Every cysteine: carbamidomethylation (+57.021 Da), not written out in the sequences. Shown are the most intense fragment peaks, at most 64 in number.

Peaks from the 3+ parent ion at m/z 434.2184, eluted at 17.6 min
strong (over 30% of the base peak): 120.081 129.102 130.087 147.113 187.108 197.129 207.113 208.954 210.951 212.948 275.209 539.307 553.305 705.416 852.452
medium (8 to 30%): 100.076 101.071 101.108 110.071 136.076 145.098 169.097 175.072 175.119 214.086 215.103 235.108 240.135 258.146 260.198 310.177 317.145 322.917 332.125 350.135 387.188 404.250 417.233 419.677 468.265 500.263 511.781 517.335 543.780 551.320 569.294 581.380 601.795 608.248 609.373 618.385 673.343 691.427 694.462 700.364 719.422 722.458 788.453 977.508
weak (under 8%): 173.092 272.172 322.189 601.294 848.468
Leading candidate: VN(+0.98)SFM(+15.99)STLEKK, probability 99%
Modifications: deamidation on N2 and oxidation on M5 | Error: -3.6 ppm | Explained intensity: 45% | Bond coverage: 10 of 10 | From protein: Apolipoprotein A-IV (Apoa4, P06728) | Protein positions: 351-361 | Organism: Mus musculus | Residues the ladder does not order: none
Assigned peaks: imm(K) at 101.11, imm(F) at 120.08, y1-H2O at 129.10, y1-NH3 at 130.09, y1 at 147.11, a2 at 187.11, b2 at 215.10, y2 at 275.21, int N(+0.98)SF-H2O at 332.13, int N(+0.98)SF at 350.14, y3 at 404.25, y8-CH4SO++ at 468.27, y8++ at 500.26, y9-CH4SO++ at 511.78, y4 at 517.34, y9++ at 543.78, y10-CH4SO++ at 569.29, y10++ at 601.29, y10++ M+1 at 601.80, y5 at 618.39, y6 at 705.42, y7-CH4SO at 788.45, y7 at 852.45

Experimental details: Sample source (organism): Mus musculus. Recorded for this sample: material: blood plasma. enzyme=trypsin. Which fragmentation method? HCD.